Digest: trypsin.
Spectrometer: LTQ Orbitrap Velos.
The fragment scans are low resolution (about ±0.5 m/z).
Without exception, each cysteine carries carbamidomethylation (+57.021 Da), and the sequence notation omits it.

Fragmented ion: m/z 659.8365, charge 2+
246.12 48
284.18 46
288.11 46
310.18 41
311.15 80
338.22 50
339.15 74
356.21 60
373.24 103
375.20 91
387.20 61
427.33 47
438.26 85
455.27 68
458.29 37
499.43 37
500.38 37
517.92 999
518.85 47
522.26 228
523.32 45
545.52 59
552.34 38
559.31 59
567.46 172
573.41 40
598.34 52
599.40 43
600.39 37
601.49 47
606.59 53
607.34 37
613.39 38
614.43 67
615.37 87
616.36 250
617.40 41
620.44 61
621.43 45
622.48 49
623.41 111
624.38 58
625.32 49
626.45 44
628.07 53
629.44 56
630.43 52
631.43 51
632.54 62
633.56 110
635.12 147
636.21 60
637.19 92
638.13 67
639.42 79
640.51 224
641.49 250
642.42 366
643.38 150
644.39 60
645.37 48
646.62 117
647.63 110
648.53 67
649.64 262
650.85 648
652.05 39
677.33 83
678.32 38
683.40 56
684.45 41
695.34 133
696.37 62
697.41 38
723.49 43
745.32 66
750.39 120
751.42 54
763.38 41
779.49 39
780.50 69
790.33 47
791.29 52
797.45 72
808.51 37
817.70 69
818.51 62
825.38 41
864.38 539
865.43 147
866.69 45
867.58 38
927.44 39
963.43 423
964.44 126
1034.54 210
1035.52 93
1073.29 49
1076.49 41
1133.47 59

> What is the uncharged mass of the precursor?
1317.658 Da = 2 × (m/z − 1.00728).

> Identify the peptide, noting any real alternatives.
ANGLVNDIFEAR
Posterior probability: 0.99

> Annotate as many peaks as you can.
| m/z | ion |
|---|---|
| 246.12 | y2 |
| 338.22 | b4-H2O |
| 339.15 | b4-NH3 |
| 356.21 | b4 |
| 375.20 | y3 |
| 427.33 | a5 |
| 438.26 | b5-NH3 |
| 455.27 | b5 |
| 522.26 | y4 |
| 523.32 | y4 isotope |
| 552.34 | b6-NH3 |
| 567.46 | y10++ |
| 615.37 | y11-H2O++ |
| 650.85 | precursor-H2O++ |
| 750.39 | y6 |
| 751.42 | y6 isotope |
| 797.45 | b8 |
| 864.38 | y7 |
| 865.43 | y7 isotope |
| 927.44 | b9-NH3 |
| 963.43 | y8 |
| 964.44 | y8 isotope |
| 1076.49 | y9 |
| 1133.47 | y10 |